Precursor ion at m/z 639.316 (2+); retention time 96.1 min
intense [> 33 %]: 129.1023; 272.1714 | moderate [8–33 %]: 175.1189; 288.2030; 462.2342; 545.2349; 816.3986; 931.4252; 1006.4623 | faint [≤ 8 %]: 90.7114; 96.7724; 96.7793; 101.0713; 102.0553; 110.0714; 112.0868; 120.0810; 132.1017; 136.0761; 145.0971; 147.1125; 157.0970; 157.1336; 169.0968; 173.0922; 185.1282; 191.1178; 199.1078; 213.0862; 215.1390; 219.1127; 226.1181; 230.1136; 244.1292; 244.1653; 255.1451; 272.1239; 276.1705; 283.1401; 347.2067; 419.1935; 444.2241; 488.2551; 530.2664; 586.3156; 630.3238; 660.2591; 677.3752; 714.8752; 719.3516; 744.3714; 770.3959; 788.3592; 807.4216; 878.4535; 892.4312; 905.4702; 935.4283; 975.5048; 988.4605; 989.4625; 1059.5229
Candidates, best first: {"AFKDPANFDPR": "99%"}
Mods: none | Intensity explained: 67% | Cleavages seen: 8 of 10 | Observed mass: 1276.617 Da | Cleavage: one end was not made by the enzyme | Stretches of unproven order: A1-F2, F8-D9
Identified fragments: 112.09 (Imm-R-NH3) | 120.08 (Imm-F) | 169.10 (int(PA)) | 175.12 (y1) | 191.12 (a2) | 213.09 (int(DP)) | 219.11 (b2) | 244.13 (int(KD)) | 255.15 (y2-NH3) | 272.17 (y2) | 276.17 (int(FK)) | 283.14 (int(PAN)) | 347.21 (b3) | 444.22 (b4-H2O) | 462.23 (b4) | 488.26 (int(FKDP)) | 530.27 (y9 2+) | 545.23 (int(PANFD)) | 630.32 (b6) | 719.35 (y6) | 744.37 (b7) | 816.40 (y7) | 931.43 (y8) | 988.46 (b9-H2O) | 1006.46 (b9) | 1059.52 (y9)

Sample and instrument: enzyme=trypsin. Precursors were fragmented using HCD; instrument: Q Exactive.